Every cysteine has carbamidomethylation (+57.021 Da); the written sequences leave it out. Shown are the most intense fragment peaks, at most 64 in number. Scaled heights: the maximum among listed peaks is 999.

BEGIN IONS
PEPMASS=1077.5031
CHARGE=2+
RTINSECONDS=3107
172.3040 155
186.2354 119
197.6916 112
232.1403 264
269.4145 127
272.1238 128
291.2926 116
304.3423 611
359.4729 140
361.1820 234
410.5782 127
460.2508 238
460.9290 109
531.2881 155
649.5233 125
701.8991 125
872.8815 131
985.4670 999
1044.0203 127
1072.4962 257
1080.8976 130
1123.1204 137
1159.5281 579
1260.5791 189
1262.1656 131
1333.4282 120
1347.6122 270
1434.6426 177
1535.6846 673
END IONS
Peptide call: LSSPSFTSSTSSPNENAVEGR
P(correct): 99%
Also possible: -
Formula: C88H140N26O37
Share of listed intensity explained: 61%
Cleavages seen: 11 of 20
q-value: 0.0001
Observed mass: 2152.992 Da
Stretches of unproven order: L1-F6, P13-N16, G20-R21
Fragment annotation: y_2 at 232.1403 | int(SSP) at 272.1238 | y_3 at 361.1820 | y_4 at 460.2508 | y_5 at 531.2881 | y_9 at 985.4670 | y_10 at 1072.4962 | y_11 at 1159.5281 | y_12 at 1260.5791 | y_13 at 1347.6122 | y_14 at 1434.6426 | y_15 at 1535.6846

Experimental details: Digest: trypsin. Which instrument? Q Exactive.